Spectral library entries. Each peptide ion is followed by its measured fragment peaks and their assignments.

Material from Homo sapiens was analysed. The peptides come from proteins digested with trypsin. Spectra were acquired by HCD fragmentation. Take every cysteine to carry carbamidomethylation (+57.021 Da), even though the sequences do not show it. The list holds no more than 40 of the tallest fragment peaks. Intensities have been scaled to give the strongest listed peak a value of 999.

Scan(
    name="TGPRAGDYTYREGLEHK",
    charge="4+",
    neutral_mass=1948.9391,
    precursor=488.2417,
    ms2=[(102.055, 119, "Imm-E"), (110.072, 672, "Imm-H"), (113.071, 102), (120.081, 114), (129.102, 668, "y1-H2O"), (130.086, 329, "y1-NH3"), (131.081, 503, "a2"), (136.076, 558, "Imm-Y"), (147.113, 459, "y1"), (156.076, 101), (159.076, 428, "b2"), (199.180, 568), (227.175, 256), (266.161, 140, "y2-H2O"), (284.172, 284, "y2"), (497.247, 194, "int. PRAGD"), (516.266, 182, "y8++"), (549.263, 103), (554.267, 224), (558.284, 95), (566.791, 355, "y9++"), (591.960, 472), (597.963, 928, "y15+++"), (610.968, 504), (616.971, 902, "y16+++"), (648.323, 214, "y10++"), (655.316, 245, "b7"), (679.305, 179), (740.861, 97), (750.345, 999), (754.858, 332), (769.374, 98, "b14++"), (769.869, 117, "y13++"), (783.371, 353), (823.390, 153), (832.399, 166), (851.897, 191), (860.913, 118), (861.392, 99), (863.426, 313)]
)
Match confidence: firm, 99%